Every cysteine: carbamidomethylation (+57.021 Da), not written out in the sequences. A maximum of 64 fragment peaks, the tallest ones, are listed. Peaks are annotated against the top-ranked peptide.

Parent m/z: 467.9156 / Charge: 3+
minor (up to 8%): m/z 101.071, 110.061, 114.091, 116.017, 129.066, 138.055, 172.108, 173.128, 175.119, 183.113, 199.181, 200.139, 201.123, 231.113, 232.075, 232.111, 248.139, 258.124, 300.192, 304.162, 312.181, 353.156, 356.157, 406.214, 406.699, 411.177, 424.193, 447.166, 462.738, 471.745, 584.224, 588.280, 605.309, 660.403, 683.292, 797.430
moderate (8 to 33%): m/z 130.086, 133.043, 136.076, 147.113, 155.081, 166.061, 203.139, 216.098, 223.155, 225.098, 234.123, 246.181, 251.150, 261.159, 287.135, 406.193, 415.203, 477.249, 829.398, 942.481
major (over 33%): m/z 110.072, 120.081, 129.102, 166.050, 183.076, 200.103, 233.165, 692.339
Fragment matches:
| m/z | ion |
|---|---|
| 147.11 | y1 |
| 246.18 | y2 |
| 406.21 | y3 |
| 477.25 | y4 |
| 605.31 | y5 |
| 692.34 | y6 |
| 829.40 | y7 |
| 415.20 | y7++ |
| 942.48 | y8 |
| 471.75 | y8++ |
| 200.10 | b2 |
| 797.43 | b7 |
| 129.10 | y1-H2O |
| 130.09 | y1-NH3 |
| 588.28 | y5-NH3 |
| 462.74 | y8-H2O++ |
| 183.08 | b2-NH3 |
| 172.11 | a2 |
| 216.10 | int SQ |
| 223.16 | int LH-CO |
| 225.10 | int HS |
| 232.08 | int AC |
| 233.17 | int FI-CO |
| 251.15 | int LH |
| 261.16 | int FI |
| 287.14 | int SQA |
| 353.16 | int HSQ |
| 424.19 | int HSQA |
| 447.17 | int SQAC |
| 101.07 | imm Q |
| 110.07 | imm H |
| 120.08 | imm F |
| 133.04 | imm C(cam) |
Proposed sequence: AQFILHSQACVK, confident, 99%
Elemental formula: C62H100N18O17S | Theoretical neutral mass: 1400.7235 Da | Mass error: +1.1 ppm | Matched intensity: 76% | Bonds covered: 9 of 11 | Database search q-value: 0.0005 | Protein: Complement C3 (C3, A0A9L0RG95) | Protein's organism: Equus caballus | Neutral mass: 1400.725 Da | Residues the ladder does not order: A1-Q2, F3-I4

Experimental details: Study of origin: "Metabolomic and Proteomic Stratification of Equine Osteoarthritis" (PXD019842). Species sampled: Equus caballus. Sample conditions: material: synovial fluid; extract: ProteoMiner depleted. Digestion protease: trypsin. The instrument in this experiment was Q Exactive.